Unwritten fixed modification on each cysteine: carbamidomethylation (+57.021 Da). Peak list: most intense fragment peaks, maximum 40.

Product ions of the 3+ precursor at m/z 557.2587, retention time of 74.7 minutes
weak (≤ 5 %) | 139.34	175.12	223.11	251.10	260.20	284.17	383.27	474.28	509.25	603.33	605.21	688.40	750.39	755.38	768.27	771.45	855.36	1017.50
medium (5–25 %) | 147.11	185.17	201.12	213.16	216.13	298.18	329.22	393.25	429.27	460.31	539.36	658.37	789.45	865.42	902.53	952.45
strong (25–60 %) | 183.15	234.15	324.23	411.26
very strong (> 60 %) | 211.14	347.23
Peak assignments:
147.11 → y1 +K
284.17 → y2 +H
658.37 → y5 +NFI
771.45 → y6 +I
605.21 → b5
768.27 → b6 +Y
Proposed sequence: SPMCEYMINFIHK (confidence 0.90)
Modified residues: only the fixed ones; Theoretical neutral mass: 1668.7462 Da; Backbone bonds with an ion: 6 of 12; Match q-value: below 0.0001; Order taken from the database: S1-E5, N9-I11

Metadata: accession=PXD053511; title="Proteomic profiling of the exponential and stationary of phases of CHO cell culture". The sample was obtained from Cricetulus griseus. Sample conditions: strain: CHO-K1GS (non-antibody producing); material: cell pellet; medium: CD FortiCHO with 4 mM L-glutamine; treatment: cycloheximide before harvest; dose: 100 µg/ml for 5 min; time: 96 h (exponential phase). Digestion was done with trypsin. Precursors were fragmented using HCD; instrument: Orbitrap Eclipse.